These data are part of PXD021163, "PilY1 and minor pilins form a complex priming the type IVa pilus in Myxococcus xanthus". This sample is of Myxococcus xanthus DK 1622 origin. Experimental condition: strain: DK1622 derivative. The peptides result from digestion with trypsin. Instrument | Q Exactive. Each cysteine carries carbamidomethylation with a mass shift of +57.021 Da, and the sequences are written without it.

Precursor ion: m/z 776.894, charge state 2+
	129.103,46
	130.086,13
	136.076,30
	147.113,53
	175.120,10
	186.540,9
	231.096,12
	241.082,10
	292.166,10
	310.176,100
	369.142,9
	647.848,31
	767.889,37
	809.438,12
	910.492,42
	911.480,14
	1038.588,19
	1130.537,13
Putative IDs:
* EEGAQKTESGLIYK | 99%
Chemical formula: C67H109N17O25; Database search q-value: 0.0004; Protein: Peptidyl-prolyl cis-trans isomerase (MXAN_7110, Q1CWK0); Position in protein: 124-137; Species: Myxococcus xanthus; Measured neutral mass: 1551.773 Da; Order not fixed by the main ion series: G3-Q5, E8-L11
What each peak is: y1-18 (129.103) | y1-17 (130.086) | imm Y (136.076) | y1 (147.113) | a2 (231.096) | b2-18 (241.082) | y2-18 (292.166) | y2 (310.176) | b4-18 (369.142) | y12^2+ (647.848) | p-18^2+ (767.889) | y7 (809.438) | y8 (910.492) | y9 (1038.588) | b11 (1130.537)